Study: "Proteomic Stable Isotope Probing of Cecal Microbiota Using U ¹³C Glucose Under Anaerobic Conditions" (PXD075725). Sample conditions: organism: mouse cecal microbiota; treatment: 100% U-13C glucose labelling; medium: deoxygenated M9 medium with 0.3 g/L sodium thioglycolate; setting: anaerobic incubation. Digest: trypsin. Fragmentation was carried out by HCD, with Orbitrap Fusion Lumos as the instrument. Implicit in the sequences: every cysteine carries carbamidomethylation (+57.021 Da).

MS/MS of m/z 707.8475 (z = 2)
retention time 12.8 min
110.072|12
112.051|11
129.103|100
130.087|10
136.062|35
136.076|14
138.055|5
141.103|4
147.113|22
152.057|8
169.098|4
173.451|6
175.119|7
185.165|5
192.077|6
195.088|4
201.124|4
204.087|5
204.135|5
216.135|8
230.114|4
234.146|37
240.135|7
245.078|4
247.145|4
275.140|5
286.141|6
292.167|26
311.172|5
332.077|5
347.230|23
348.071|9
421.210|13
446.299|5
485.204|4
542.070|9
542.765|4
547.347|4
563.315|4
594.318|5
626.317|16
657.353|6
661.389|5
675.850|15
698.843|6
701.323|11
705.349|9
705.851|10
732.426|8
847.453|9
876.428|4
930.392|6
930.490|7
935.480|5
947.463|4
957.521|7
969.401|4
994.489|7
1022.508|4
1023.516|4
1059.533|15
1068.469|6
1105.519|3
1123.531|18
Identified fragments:
  147.113 y1
  234.146 y2
  347.230 y3
  446.299 y4
  547.347 y5
  661.389 y6
  732.426 y7
  847.453 y8
  994.489 y9
  1123.531 y10
  626.317 y11++
  292.167 b2
  421.210 b3
  969.401 b8
  485.204 b8++
  1068.469 b9
  129.103 y1-H2O
  130.087 y1-NH3
  216.135 y2-H2O
  930.490 y9-CH4SO
  1059.533 y10-CH4SO
  1105.519 y10-H2O
  594.318 y11-CH4SO++
  275.140 b2-NH3
  675.850 precursor-CH4SO++
  698.843 precursor-H2O++
  136.076 imm. Y
Leading candidate: YKEM(ox)DANTVLSK
Probability correct: 99%
Alternatives: none in contention
Monoisotopic mass: 1413.6810 Da; Precursor mass error: -0.4 ppm; Share of listed intensity explained: 61%; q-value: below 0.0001; Residues whose order the peaks leave open: none